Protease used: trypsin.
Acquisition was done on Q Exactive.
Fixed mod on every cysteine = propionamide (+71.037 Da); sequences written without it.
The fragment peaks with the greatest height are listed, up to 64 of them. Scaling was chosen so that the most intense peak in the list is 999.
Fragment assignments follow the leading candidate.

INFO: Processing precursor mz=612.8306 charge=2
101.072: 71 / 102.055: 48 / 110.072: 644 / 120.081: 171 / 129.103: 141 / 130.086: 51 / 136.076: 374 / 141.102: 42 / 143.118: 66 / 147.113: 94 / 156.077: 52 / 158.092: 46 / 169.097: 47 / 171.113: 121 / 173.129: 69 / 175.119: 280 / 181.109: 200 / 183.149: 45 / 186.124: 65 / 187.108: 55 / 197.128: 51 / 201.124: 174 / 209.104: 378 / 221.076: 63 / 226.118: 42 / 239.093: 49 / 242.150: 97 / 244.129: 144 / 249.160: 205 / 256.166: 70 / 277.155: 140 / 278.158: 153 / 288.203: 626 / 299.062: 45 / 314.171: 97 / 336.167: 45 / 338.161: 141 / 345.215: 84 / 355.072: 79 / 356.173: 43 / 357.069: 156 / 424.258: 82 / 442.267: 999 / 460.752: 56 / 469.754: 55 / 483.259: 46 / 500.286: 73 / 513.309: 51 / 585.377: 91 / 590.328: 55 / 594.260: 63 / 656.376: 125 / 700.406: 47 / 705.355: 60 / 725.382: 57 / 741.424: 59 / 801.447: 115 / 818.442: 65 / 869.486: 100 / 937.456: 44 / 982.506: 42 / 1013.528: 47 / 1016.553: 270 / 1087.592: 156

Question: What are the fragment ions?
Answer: 175.119 y_1 +R | 288.203 y_2 +I | 500.286 y_4 +PD | 741.424 y_6 +QL | 869.486 y_7 +Q | 1016.553 y_8 +F | 1087.592 y_9 +A | 209.104 b_2 +HA | 356.173 b_3 +F | 937.456 b_8 | 158.092 y_1-NH3 | 483.259 y_4-NH3 | 338.161 b_3-H2O | 181.109 a_2 | 242.150 internal QL | 101.072 immonium Q | 110.072 immonium H | 120.081 immonium F

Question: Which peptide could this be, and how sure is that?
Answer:
- HAFQQLPDIR	0.99